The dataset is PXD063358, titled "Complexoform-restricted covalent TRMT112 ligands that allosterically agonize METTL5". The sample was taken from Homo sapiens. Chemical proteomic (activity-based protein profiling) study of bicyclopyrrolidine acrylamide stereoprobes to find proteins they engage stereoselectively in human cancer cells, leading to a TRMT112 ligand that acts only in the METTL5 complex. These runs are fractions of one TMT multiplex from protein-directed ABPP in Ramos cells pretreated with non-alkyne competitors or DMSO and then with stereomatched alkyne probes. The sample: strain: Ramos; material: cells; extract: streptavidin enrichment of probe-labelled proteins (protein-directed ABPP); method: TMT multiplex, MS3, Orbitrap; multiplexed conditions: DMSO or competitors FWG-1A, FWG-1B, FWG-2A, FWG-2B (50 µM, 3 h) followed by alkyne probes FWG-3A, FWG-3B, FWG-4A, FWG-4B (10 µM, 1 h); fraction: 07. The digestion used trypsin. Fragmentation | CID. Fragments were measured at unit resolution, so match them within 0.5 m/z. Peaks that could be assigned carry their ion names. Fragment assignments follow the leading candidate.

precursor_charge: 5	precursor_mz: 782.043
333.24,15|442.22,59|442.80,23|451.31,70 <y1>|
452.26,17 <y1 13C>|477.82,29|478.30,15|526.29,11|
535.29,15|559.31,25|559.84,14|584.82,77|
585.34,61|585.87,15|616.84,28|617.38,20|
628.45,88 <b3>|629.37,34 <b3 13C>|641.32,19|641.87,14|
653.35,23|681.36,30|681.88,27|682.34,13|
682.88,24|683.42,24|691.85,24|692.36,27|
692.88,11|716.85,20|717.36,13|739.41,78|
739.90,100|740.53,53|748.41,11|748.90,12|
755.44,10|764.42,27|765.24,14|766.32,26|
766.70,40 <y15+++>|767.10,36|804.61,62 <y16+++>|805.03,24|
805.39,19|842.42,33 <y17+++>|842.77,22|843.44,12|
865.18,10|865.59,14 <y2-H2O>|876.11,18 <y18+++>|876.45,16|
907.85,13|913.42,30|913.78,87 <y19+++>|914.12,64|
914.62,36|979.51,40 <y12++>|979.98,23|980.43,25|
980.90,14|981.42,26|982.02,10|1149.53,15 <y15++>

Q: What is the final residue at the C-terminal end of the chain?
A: Lysine, i.e. K.

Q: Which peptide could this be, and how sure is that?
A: (+304.21)-LPIPESQVITINPELPVEEAAEDYAK(+304.21)K(+304.21)
P(correct): 99%

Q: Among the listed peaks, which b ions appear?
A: b3.